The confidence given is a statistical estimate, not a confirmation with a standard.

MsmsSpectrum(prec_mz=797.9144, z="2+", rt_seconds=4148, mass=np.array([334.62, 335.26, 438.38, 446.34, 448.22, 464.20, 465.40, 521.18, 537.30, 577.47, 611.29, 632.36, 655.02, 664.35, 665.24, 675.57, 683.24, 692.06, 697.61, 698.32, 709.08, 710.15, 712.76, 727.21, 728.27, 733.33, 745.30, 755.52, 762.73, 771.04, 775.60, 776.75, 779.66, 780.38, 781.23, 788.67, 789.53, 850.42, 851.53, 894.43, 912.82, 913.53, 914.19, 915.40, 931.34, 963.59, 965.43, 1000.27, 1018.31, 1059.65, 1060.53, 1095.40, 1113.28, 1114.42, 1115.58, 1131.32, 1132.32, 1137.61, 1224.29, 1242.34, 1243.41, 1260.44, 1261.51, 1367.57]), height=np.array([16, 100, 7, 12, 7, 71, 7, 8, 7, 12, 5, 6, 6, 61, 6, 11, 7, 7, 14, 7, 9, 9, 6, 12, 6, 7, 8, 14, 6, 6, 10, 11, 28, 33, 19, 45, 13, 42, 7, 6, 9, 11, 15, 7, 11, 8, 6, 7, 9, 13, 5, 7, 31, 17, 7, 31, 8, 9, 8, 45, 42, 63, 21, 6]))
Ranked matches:
* INTESSLWSLEPGR[Label:13C(6)]: 99%
Mods: a heavy SILAC label on R14; Calculated monoisotopic mass: 1593.8094 Da; Mass error: +3.0 ppm; Share of listed intensity explained: 52%; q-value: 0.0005; Protein's organism: Mus musculus; Order not fixed by the main ion series: I1-N2, T3-E4, P12-R14
Fragment annotation:
y3	335.26
y4-H2O	446.34
y4	464.20
y5	577.47
b6	632.36
y6	664.35
y6 isotope	665.24
b7-H2O	727.21
b7	745.30
p-H2O++	788.67
y7	850.42
y7 isotope	851.53
b8-H2O	913.53
b8	931.34
y8	963.59
b9	1018.31
b10	1131.32
b10 isotope	1132.32
y10	1137.61
b11	1260.44
b11 isotope	1261.51
y12	1367.57

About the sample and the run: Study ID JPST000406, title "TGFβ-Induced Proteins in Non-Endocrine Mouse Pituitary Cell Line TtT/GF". Source species: Mus musculus. The sample: strain: TtT/GF; material: cultured cells; silac mix: vehicle (light) and SB431542 TGFβ receptor I inhibitor (heavy); fraction: fraction 4. Enzymatic digestion was performed using trypsin. Instrument | LTQ Orbitrap. The fragment scans are low resolution (about ±0.5 m/z).